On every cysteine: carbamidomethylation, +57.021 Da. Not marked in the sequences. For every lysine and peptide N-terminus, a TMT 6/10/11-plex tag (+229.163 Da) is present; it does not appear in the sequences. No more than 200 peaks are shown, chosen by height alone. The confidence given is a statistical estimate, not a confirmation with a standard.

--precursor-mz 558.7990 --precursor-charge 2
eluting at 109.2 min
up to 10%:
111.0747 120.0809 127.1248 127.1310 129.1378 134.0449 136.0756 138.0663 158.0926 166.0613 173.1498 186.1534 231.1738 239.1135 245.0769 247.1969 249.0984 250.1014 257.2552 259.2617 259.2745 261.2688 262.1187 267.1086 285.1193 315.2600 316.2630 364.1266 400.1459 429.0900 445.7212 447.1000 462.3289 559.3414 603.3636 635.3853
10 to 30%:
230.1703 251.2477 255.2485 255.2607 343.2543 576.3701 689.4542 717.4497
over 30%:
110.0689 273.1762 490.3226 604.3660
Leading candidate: LFNIHED (fairly high)
Mods: only the fixed ones
Molecular formula: C48[13C]4H78N11[15N]O15
Theoretical neutral mass: 1115.5814 Da
Mass error: +1.8 ppm
Backbone bonds with an ion: 5 of 6
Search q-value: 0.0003
Protein match: Apoptosis-inducing factor 1, mitochondrial (A0A3Q2GLN5)
Protein positions: 634-640
Species: Cyprinodon variegatus
Precursor neutral mass: 1115.583 Da
Order not shown by the fragments: H5-E6
Matched peaks:
  604.3660 b3
  490.3226 b2
  230.1703 cleaved tag
  576.3701 a3
  343.2543 b1
  689.4542 a4
  717.4497 b4
  315.2600 a1
  127.1248 tag reporter
  120.0809 immonium F
  127.1310 tag reporter
  267.1086 internal HE
  400.1459 y3
  245.0769 y2-H2O
  239.1135 internal HE-CO
  462.3289 a2
  129.1378 tag reporter
  134.0449 y1
  249.0984 internal HE-H2O
  262.1187 internal FN
  231.1738 cleaved tag iso1
  250.1014 internal HE-H2O iso1
  316.2630 a1 iso1

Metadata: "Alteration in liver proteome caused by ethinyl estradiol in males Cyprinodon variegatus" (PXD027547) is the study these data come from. The biological source of the sample is Cyprinodon variegatus. Digested with trypsin. Measurements were performed with LTQ Orbitrap Elite as the instrument.